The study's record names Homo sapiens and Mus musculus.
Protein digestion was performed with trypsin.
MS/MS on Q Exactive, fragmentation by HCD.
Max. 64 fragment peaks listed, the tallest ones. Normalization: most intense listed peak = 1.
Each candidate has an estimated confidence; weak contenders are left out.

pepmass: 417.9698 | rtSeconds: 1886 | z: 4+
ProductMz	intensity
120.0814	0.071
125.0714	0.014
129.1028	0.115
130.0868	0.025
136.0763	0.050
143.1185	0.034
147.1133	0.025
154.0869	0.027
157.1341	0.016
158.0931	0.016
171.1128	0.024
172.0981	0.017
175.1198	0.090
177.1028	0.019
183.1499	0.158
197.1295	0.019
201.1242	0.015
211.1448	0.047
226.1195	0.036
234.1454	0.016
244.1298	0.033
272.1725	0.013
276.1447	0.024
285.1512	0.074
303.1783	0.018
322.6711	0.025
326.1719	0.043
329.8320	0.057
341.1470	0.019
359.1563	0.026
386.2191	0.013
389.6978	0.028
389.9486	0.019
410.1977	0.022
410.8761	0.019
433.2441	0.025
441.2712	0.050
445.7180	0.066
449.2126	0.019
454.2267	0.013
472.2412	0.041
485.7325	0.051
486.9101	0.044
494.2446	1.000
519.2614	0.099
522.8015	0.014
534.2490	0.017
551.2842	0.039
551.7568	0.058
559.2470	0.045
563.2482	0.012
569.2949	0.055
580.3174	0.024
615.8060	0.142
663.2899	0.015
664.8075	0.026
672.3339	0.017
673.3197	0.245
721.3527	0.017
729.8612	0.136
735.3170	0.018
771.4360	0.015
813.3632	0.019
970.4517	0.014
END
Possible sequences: {"LPLDKDPAREC(cam)AQR": "99%"}
Mods: carbamidomethylation on C11
Formula: C69H117N23O23S
Calculated monoisotopic mass: 1667.8413 Da
Precursor error: +5.2 ppm
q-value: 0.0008
Source protein: Plectin (Plec, Q9QXS1)
Neutral mass: 1667.850 Da
Order not shown by the fragments: C11-A12
Explained peaks: 158.0931 = y1-NH3+; 175.1198 = y1+; 183.1499 = a2+; 211.1448 = b2+; 244.1298 = internal DK; 303.1783 = y2+; 326.1719 = internal PLD; 329.8320 = y8+++; 359.1563 = internal DKD; 389.6978 = y13++++; 389.9486 = y13++++ iso1; 410.1977 = y6++; 410.8761 = y10+++; 445.7180 = y7++; 449.2126 = y11+++; 472.2412 = internal LDKD; 485.7325 = y8-NH3++; 486.9101 = y12+++; 494.2446 = y8++; 519.2614 = y13+++; 534.2490 = y4+; 551.7568 = y9++; 569.2949 = internal PLDKD; 615.8060 = y10++; 663.2899 = y5+; 664.8075 = y11-NH3++; 673.3197 = y11++; 721.3527 = y12-NH3++; 729.8612 = y12++; 970.4517 = y8-NH3+